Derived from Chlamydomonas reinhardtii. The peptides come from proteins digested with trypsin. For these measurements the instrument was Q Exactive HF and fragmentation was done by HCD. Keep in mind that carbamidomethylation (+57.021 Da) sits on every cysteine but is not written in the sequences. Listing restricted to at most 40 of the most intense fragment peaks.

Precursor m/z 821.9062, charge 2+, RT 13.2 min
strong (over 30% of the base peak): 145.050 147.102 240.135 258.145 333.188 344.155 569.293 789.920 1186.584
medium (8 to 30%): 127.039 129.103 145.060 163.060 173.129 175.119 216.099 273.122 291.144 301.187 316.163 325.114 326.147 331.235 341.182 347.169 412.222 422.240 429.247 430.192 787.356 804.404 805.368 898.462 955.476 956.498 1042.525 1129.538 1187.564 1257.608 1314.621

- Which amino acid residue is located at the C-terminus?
  That is glutamate (E).

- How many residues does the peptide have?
  19 residues in total.

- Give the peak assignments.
  569.293: y6, 898.462: y9 +SNK, 955.476: y10 +G, 1042.525: y11 +S, 1129.538: y12 +S, 1186.584: y13 +G, 1257.608: y14 +A, 1314.621: y15 +G, 258.145: b3 +LSG, 240.135: b3-H2O, 173.129: a2, 216.099: int SGA, 273.122: int SGAG, 422.240: int PGPVA

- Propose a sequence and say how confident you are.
  LSGAGAGSSGSNKPGPVAE
Conf.: 99%
Runners-up: n/a

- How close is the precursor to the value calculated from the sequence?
  Taking 821.9052 as the calculated m/z, the error equals +1.2 ppm.

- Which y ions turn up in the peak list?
  y6, y9, y10, y11, y12, y13, y14 and y15.

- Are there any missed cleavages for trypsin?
  The peptide contains none.